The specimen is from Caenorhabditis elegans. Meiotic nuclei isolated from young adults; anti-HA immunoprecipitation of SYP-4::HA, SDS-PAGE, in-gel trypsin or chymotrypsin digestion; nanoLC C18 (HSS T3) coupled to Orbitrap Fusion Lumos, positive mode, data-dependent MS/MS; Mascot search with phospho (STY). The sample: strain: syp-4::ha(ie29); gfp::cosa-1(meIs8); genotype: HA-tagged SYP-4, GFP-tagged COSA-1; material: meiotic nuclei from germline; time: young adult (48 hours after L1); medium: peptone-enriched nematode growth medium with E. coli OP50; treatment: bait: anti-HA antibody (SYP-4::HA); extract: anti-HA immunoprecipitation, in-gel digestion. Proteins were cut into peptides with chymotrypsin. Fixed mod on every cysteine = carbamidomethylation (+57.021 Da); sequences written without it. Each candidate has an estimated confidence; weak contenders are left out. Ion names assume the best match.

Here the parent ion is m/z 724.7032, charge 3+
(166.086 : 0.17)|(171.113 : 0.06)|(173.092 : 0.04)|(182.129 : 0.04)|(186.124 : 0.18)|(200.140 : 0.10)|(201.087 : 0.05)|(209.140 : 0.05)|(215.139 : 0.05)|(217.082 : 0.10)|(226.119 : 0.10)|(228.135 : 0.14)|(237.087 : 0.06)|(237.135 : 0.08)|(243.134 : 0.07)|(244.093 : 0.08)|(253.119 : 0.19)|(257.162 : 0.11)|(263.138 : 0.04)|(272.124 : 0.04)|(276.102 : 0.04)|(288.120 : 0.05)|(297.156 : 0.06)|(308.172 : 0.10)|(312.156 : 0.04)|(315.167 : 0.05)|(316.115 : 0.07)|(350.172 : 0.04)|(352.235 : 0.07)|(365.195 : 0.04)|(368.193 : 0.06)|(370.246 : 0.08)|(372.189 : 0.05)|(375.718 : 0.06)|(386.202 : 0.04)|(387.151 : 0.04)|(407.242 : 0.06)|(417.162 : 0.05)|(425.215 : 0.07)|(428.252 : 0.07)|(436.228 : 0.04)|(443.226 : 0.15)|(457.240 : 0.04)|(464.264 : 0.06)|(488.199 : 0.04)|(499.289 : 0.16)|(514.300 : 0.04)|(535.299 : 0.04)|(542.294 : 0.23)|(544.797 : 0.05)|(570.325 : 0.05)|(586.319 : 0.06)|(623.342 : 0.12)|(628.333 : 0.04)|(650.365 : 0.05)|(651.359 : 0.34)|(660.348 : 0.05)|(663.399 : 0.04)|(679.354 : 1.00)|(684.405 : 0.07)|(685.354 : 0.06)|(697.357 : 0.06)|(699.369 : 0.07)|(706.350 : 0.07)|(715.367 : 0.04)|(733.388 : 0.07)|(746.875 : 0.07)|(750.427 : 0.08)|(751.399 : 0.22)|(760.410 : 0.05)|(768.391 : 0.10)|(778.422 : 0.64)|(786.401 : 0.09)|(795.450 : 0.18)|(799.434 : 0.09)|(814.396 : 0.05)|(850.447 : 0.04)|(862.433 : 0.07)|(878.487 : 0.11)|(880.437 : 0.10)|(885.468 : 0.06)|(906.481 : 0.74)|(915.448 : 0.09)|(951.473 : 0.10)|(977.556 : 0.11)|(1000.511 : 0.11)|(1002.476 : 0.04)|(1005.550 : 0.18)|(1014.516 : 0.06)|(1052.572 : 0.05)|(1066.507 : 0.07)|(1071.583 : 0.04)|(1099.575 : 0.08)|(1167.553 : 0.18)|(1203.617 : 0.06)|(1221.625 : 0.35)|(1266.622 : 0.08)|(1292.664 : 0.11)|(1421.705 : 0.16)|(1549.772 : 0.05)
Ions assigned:
- b7, 679.354
- b9, 906.481
- b8, 778.422
- b12, 1221.625
- a7, 651.359
- b6, 542.294
- y7, 751.399
- y2, 253.119
- b10, 1005.550
- y11, 1167.553
- int. GK, 186.124
- y1, 166.086
- b14, 1421.705
- b5, 443.226
- int. VQ, 228.135
- y5, 623.342
- int. AGK, 257.162
- a9, 878.487
- b13, 1292.664
- a10, 977.556
- int. KA, 200.140
- y8, 880.437
- int. TD, 217.082
- int. AVH, 308.172
- y9, 951.473
- int. AGKL, 370.246
- y12, 1266.622
- b3, 244.093
- int. VH, 237.135
- a8, 750.427
- y8-18, 862.433
- y7-18, 733.388
- b5-18, 425.215
- int. LE, 243.134
- y10, 1066.507
- int. DAE, 316.115
- int. VQVT, 428.252
- b15^2+, 746.875
- int. VHVQ, 464.264
- int. AVHV, 407.242
- b12-18, 1203.617
- int. AV, 171.113
- int. TDAE, 417.162
- int. TDA, 288.120
- int. LE-28, 215.139
- b11-18^2+, 544.797
- int. ADK, 315.167
- int. AE, 201.087
- int. VH-28, 209.140
- b16, 1549.772
- b4, 372.189
- b8-18, 760.410
- b6-17^2+, 263.138
- int. AEA, 272.124
- int. ADKA, 386.202
- int. HVQ, 365.195
- int. AE-28, 173.092
- int. DAEA, 387.151
- a6, 514.300
Proposed sequence: GADKAVHVQVTDAEAGKLESF, probability 0.99
Modifications: none
Molecular formula: C94H150N26O33
Intensity explained: 75%
Bond coverage: 16 of 20
Protein: Electron transfer flavoprotein subunit beta (etfb-1, Q9TXI4)
Location: 79-99
Peptide ends: one end was not made by the enzyme
Order taken from the database: G1-D3, K17-E19